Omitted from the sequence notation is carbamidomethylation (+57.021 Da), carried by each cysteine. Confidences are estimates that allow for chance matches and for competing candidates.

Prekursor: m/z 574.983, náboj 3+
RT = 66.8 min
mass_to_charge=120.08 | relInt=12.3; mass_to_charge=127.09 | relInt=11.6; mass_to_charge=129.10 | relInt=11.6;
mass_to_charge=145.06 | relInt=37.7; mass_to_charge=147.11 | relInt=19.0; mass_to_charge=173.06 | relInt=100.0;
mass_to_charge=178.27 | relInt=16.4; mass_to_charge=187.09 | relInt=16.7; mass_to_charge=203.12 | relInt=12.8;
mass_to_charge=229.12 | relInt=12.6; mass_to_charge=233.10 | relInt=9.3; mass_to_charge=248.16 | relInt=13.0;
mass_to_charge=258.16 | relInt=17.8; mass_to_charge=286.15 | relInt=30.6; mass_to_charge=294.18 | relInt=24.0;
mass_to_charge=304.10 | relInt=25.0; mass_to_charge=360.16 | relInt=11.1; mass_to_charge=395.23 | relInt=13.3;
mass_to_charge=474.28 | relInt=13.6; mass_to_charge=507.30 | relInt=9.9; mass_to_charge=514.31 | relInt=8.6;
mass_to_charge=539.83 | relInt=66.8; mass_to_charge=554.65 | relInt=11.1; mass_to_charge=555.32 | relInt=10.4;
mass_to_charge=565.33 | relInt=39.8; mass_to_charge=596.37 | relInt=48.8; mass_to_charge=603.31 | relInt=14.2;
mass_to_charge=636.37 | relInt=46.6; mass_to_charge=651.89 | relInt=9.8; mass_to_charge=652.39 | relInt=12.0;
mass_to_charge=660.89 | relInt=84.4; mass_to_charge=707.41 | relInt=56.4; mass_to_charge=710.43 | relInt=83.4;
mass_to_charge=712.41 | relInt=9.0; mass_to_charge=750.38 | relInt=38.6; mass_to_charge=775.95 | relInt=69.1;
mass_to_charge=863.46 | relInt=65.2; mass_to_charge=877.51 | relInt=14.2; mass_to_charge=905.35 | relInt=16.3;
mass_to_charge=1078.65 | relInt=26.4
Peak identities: 147.11 -> y1 +K, 294.18 -> y2 +F, 712.41 -> y6, 1078.65 -> y9 +PLR, 539.83 -> y9++, 596.37 -> y10++ +L, 660.89 -> y11++ +E, 710.43 -> y12++ +V, 775.95 -> y13++ +M, 173.06 -> b1 +(+43.01)-E, 304.10 -> b2 +M, 129.10 -> y1-H2O, 651.89 -> y11-H2O++, 145.06 -> a1, 229.12 -> int VE, 360.16 -> int MVE, 120.08 -> imm(F), 652.39 -> y11-H2O++ iso1
Candidates, best first:
1. (+43.01)-EMVELPLRHPALFK [0.90]
PTMs: carbamylation on the N-terminus; Elemental formula: C79H127N21O20S; Matched intensity: 58%; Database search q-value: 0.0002; Protein: Transitional endoplasmic reticulum ATPase (Vcp, Q01853); Residues: 218-231; Species: Mus musculus; Order not shown by the fragments: P6-R8, H9-L12

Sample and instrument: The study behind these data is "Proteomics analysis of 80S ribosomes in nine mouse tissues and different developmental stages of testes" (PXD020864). Organism(s): Mus musculus. 80S monosomes isolated; proteins extracted in urea buffer, trypsin digested, desalted on tC18 Sep-Pak; nanoLC (Easy-nLC 1200, PepMap C18 trap and 25 cm analytical column) coupled to Orbitrap Fusion Lumos. Enzyme used for proteolysis: trypsin. Mass spectrometer: Orbitrap Fusion Lumos. Fragmentation method: HCD.